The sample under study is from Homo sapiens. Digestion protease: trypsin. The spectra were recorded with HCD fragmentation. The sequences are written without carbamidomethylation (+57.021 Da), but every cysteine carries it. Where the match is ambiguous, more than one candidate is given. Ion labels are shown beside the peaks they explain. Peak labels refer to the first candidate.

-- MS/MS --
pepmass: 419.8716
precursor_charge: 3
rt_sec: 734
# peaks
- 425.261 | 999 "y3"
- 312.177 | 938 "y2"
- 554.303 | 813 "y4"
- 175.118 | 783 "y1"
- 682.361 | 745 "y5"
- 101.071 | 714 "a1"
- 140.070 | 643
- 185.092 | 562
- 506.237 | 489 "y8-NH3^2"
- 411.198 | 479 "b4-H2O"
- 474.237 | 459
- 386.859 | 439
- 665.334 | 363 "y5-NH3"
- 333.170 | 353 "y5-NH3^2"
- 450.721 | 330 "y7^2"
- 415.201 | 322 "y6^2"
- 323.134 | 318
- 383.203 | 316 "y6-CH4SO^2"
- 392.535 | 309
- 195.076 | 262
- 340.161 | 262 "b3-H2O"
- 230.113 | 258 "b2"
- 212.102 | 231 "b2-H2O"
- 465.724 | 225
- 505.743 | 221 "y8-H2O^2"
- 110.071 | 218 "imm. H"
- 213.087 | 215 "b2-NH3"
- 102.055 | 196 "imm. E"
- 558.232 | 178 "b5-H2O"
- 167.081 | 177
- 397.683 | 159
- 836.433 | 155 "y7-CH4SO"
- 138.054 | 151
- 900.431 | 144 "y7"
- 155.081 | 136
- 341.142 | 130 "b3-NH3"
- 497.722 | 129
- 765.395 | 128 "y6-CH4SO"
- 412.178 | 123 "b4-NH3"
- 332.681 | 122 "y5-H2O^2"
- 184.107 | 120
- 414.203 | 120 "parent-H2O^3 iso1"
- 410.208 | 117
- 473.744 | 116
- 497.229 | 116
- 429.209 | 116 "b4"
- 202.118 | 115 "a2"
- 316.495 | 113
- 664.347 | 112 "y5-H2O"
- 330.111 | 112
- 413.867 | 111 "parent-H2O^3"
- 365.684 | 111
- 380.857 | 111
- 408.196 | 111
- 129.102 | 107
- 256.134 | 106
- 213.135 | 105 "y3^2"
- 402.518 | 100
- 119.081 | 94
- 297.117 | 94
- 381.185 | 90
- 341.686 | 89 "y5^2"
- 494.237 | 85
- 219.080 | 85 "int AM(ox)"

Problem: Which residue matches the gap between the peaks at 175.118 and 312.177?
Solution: Here the gap is 137.059, a match for histidine (H) with its residue mass of 137.059.

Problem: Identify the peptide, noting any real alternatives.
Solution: QTQAM(ox)QELHR
Confidence: almost certain

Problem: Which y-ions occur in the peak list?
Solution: y1, y2, y3, y4, y5, y6 and y7.

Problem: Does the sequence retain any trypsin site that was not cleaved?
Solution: None present.

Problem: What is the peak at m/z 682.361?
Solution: The peak at m/z 682.361 is y5: the last 5 residues (QELHR), charge 1+.

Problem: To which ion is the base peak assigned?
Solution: m/z 425.261 = y3; the last 3 residues (LHR), charge 1+.